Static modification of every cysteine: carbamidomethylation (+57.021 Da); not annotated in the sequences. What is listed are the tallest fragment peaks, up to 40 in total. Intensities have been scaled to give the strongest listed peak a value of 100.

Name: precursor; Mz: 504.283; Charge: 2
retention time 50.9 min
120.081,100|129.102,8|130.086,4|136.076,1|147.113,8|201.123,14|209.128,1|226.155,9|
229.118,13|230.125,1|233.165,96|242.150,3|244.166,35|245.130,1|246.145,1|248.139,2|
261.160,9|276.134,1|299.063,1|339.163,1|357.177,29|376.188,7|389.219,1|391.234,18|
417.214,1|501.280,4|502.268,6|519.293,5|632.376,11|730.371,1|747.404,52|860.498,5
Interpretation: FIDIQFPK
How sure: high
Alternative assignments: none
Chemical formula: C50H74N10O12 | Monoisotopic mass: 1006.5488 Da | Matched intensity: 97% | Backbone bonds with an ion: 6 of 7 | Protein: GRB2-related adapter protein 2 (GRAP2, O75791) | Location: 50-57 | Taxon: Homo sapiens
Peaks accounted for: 120.08 is imm. F; 129.10 is y1-H2O; 130.09 is y1-NH3; 147.11 is y1; 201.12 is internal-ID-CO; 226.16 is y2-H2O; 229.12 is internal-ID; 233.17 is a2; 242.15 is internal-IQ; 244.17 is y2; 245.13 is internal-FP; 248.14 is internal-QF-CO; 261.16 is b2; 276.13 is internal-QF; 357.18 is internal-DIQ; 376.19 is b3; 389.22 is internal-IQF; 391.23 is y3; 501.28 is y4-H2O; 502.27 is y4-NH3; 519.29 is y4; 632.38 is y5; 730.37 is y6-NH3; 747.40 is y6

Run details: The sample was prepared from Homo sapiens. Peptides were fragmented with HCD.